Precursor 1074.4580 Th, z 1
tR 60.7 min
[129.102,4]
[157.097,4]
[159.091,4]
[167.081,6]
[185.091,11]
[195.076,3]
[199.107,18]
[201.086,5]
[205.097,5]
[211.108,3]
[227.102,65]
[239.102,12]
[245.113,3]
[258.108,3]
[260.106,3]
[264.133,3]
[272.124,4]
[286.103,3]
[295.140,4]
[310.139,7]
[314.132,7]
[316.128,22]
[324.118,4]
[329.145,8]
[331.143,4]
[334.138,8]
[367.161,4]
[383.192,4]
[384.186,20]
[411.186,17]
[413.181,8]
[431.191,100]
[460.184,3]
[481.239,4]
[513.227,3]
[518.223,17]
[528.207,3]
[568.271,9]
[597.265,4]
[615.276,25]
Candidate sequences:
* AEAGMPSPEW, probability 0.99
Modified residues: none | Elemental formula: C47H67N11O16S | Precursor error: +1.8 ppm | Intensity explained: 78% | Order not shown by the fragments: A1-E2
Identified fragments:
157.097	int(PS-CO)
159.091	imm W
167.081	int(PS-H2O)
185.091	int(PS)
199.107	int(PE-CO)
201.086	b2
205.097	y1
227.102	int(PE)
258.108	int(EAG)
260.106	int(AGM)
272.124	b3
314.132	int(SPE)
316.128	y2-H2O
329.145	b4
334.138	y2
411.186	int(PSPE)
413.181	y3-H2O
431.191	y3
460.184	b5
518.223	y4
597.265	y5-H2O
615.276	y5

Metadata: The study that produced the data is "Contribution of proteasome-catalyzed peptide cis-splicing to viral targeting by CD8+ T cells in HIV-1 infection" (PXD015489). Taxonomy: Homo sapiens. The sample: strain: C8166; material: T cell line cells; treatment: uninfected; extract: HLA class I-bound peptides (W6/32 immunoprecipitation). No protease was used to prepare these peptides. Mass spectrometer: Orbitrap Fusion Lumos.